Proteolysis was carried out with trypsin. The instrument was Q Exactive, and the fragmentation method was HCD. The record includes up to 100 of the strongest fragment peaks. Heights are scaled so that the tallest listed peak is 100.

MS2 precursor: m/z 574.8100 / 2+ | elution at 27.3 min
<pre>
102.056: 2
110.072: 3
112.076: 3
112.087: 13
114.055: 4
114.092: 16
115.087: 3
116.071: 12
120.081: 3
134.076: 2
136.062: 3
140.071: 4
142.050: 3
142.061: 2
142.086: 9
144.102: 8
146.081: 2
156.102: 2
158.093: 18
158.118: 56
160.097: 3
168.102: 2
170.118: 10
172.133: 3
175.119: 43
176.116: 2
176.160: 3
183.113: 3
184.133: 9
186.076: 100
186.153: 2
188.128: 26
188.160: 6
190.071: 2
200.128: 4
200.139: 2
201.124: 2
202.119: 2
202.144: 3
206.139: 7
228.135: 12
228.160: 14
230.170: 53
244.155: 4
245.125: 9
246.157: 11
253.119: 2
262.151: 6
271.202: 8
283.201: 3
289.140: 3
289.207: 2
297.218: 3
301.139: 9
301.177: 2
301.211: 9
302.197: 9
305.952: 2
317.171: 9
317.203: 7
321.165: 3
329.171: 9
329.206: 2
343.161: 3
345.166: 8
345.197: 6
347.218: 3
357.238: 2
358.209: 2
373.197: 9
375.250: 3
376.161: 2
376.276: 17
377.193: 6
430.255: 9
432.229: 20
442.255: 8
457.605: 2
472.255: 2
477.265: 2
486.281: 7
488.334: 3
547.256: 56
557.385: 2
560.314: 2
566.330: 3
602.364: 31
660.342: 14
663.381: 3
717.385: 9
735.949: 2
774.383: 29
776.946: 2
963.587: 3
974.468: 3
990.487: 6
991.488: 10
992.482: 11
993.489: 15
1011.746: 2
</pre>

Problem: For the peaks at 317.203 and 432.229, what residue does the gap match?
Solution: Subtraction gives 115.026, which matches the residue mass of aspartate (D) (115.027).

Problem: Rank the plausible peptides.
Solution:
1. [TMT6plex]-SDDLNISR - 99%

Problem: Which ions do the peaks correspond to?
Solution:
y1	175.119
y2	262.151
y5	602.364
y6	717.385
b1	317.203
b2	432.229
b3	547.256
b4	660.342
b5	774.383
y1-NH3	158.093
y2-NH3	245.125
y3-NH3	358.209
y4-NH3	472.255
a1	289.207
int(DLN)	343.161
Imm-R-NH3	112.087
whole tag	230.170